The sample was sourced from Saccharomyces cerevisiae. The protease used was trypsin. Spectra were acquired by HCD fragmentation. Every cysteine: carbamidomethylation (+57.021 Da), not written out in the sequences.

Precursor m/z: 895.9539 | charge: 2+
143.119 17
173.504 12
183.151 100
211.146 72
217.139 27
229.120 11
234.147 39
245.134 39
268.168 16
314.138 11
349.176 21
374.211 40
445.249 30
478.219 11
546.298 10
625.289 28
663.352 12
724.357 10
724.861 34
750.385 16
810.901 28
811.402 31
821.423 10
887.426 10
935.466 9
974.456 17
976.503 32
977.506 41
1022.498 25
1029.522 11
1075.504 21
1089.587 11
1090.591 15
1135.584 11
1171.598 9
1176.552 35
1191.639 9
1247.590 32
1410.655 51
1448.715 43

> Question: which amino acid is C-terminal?
Lysine, symbol K.

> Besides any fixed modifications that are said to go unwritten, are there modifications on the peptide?
Yes, the peptide has deamidation on N14.

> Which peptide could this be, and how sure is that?
#1 AVPIYATTSYVFEN[Deamidated]SK 99%

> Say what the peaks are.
{"y2": 234.147, "y3": 349.176, "y4": 478.219, "y5": 625.289, "y6": 724.357, "y7": 887.426, "y8": 974.456, "y9": 1075.504, "y10": 1176.552, "y11": 1247.590, "y12": 1410.655, "y14++": 810.901, "b3": 268.168, "a2": 143.119, "int PIY": 374.211, "int PIYA": 445.249, "int PIYAT": 546.298, "y14++ isotope": 811.402}

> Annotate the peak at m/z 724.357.
It is y6 at m/z 724.357: the last 6 residues (VFENSK), charge 1+.

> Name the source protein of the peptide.
Homocysteine/cysteine synthase (MET17, P06106), residues 26 to 41.